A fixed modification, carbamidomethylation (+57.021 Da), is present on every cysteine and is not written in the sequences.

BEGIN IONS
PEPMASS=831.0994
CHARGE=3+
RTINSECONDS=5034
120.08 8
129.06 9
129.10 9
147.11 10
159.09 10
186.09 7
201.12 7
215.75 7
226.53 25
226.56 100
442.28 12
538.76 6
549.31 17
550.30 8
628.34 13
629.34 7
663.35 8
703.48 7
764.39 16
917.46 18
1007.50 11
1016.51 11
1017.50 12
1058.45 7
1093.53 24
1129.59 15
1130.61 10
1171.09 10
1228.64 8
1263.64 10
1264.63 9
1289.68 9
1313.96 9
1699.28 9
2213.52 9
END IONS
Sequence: ASSDEKWLVLVGISGNATNPSAFK
P(correct): 0.90
Molecular formula: C111H175N29O36
Precursor mass error: +0.4 ppm
Explained intensity: 33%
Bonds covered: 8 of 23
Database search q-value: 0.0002
Measured neutral mass: 2490.276 Da
Fragment assignments:
147.11: y1
549.31: y5
663.35: y6
764.39: y7
1093.53: y11
1263.64: y13
1016.51: b9
1129.59: b10
1228.64: b11
129.10: y1-H2O
538.76: y11-NH3(2+)
120.08: imm. F
159.09: imm. W

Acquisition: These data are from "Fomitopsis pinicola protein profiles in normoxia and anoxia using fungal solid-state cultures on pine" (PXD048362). Sampled organism(s): Fomitopsis pinicola. Protein digestion was performed with trypsin. Which instrument? Orbitrap Exploris 480.